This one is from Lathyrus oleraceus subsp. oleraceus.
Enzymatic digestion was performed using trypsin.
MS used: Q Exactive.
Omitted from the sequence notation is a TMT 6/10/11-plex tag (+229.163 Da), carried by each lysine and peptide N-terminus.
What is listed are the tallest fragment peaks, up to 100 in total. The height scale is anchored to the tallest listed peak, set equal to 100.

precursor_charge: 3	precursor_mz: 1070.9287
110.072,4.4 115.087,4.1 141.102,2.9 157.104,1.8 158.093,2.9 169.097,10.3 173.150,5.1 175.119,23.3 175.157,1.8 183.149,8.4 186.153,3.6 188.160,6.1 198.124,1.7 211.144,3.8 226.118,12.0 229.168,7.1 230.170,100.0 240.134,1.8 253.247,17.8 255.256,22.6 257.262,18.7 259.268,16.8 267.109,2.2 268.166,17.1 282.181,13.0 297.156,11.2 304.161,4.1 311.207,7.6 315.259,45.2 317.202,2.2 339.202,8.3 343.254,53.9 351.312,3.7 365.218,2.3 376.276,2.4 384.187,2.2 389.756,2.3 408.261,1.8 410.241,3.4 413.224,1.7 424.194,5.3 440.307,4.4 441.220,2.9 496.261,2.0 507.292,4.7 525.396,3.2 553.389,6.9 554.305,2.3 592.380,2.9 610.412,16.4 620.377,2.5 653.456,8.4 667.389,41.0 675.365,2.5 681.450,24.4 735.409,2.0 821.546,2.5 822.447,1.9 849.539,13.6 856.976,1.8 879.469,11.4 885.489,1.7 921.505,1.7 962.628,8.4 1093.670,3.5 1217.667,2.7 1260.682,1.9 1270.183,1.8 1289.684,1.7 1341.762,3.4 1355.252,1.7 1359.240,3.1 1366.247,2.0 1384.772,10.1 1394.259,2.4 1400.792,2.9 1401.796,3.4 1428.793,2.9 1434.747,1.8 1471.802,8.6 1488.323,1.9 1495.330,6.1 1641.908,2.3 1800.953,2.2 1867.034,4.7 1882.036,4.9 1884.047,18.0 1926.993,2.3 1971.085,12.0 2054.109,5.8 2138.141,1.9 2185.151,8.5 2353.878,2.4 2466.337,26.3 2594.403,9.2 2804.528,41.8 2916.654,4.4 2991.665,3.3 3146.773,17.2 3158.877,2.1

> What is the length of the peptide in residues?
It contains 28 residues.

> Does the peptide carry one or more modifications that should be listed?
Yes, this peptide has oxidation on M10.

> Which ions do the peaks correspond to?
| m/z | ion |
|---|---|
| 110.072 | immonium H |
| 158.093 | y_1-NH3 |
| 175.119 | y_1 |
| 226.118 | internal GAP |
| 230.170 | tag ion |
| 240.134 | internal APA |
| 268.166 | internal PLG |
| 282.181 | internal PAL |
| 297.156 | internal PQA |
| 304.161 | y_2 |
| 315.259 | a_1 |
| 339.202 | internal PLGA |
| 343.254 | b_1 |
| 384.187 | internal SPQA |
| 413.224 | internal PALM |
| 424.194 | y_3-NH3 |
| 440.307 | b_2 |
| 441.220 | y_3 |
| 507.292 | internal PLGAPA |
| 525.396 | a_3 |
| 553.389 | b_3 |
| 554.305 | y_4 |
| 610.412 | b_4 |
| 653.456 | a_5 |
| 667.389 | y_5 |
| 681.450 | b_5 |
| 821.546 | a_7 |
| 849.539 | b_7 |
| 879.469 | y_7 |
| 885.489 | y_16-NH3 2+ |
| 962.628 | b_8 |
| 1093.670 | b_9 |
| 1384.772 | y_12-NH3 |
| 1401.796 | y_12 |
| 1471.802 | y_13-NH3 |
| 1641.908 | y_15-NH3 |
| 1867.034 | y_17-NH3 |
| 1884.047 | y_17 |
| 1971.085 | y_18 |
| 2054.109 | y_19-CH4SO |
| 2185.151 | y_20-CH4SO |
| 2466.337 | y_23-CH4SO |
| 2804.528 | y_27-CH4SO |

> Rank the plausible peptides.
LPLGAPALMM(ox)SPQAVSPGLVRPDLLHER
Match confidence: fairly confident, 85%
Alternative assignments: LPLGAPALM(ox)MSPQAVSPGLVRPDLLHER (doubtful, 10%)
These differ only in where the modification sits.

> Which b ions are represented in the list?
b1, b2, b3, b4, b5, b7, b8 and b9.

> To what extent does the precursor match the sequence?
The theoretical m/z is 1070.9279, which gives an error of +0.7 ppm.

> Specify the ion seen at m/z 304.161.
Ion y_2 is the peak at m/z 304.161: the last 2 residues (ER), charge 1+.